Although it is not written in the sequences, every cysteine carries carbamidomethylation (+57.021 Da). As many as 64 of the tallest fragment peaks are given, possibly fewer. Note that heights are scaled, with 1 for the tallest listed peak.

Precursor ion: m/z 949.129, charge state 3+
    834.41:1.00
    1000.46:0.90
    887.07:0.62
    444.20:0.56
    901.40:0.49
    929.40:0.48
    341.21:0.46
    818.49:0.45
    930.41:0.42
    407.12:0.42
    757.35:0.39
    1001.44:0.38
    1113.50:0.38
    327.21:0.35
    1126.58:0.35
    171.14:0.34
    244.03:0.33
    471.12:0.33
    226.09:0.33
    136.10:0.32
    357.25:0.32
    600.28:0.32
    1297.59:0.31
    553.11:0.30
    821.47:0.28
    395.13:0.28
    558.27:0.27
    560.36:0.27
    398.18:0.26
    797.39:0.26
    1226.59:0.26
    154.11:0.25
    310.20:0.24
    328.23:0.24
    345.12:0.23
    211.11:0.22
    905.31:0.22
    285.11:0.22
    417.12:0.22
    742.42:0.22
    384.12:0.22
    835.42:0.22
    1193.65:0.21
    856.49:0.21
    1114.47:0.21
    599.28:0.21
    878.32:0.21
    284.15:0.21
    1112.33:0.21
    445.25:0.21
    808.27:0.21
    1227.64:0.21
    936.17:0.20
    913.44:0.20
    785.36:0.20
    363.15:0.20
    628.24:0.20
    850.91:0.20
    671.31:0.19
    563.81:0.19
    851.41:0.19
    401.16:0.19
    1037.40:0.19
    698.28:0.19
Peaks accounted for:
| m/z | ion |
|---|---|
| 136.10 | imm. Y |
| 226.09 | b(2)-H2O+ |
| 244.03 | b(2)+ |
| 407.12 | b(3)+ |
| 560.36 | y(5)+ |
| 563.81 | y(10)++ |
| 599.28 | b(5)-H2O+ |
| 698.28 | b(6)-H2O+ |
| 742.42 | b(13)-H2O++ |
| 797.39 | b(7)-H2O+ |
| 851.41 | b(15)-H2O++ |
| 901.40 | y(8)+ |
| 1037.40 | b(18)++ |
| 1126.58 | y(10)+ |
Candidates:
1. QDYPLVVPHYSDSMSPQEVIDQIGK	0.90
Modified residues: none | Calculated mass: 2844.3640 Da | Share of listed intensity explained: 20% | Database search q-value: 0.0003 | Taxon: Trichodesmium erythraeum | Measured neutral mass: 2844.365 Da | Residues whose order the peaks leave open: Q1-D2, P4-S15, P16-Q17, V19-I20, D21-K25

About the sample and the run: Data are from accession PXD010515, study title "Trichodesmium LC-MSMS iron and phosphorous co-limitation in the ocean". The biological material was derived from Trichodesmium erythraeum IMS101. Recorded for this sample: strain: IMS101. Proteins were proteolysed with trypsin. The spectra were recorded on Orbitrap Fusion. MS2 resolution: low (0.5 m/z tolerance).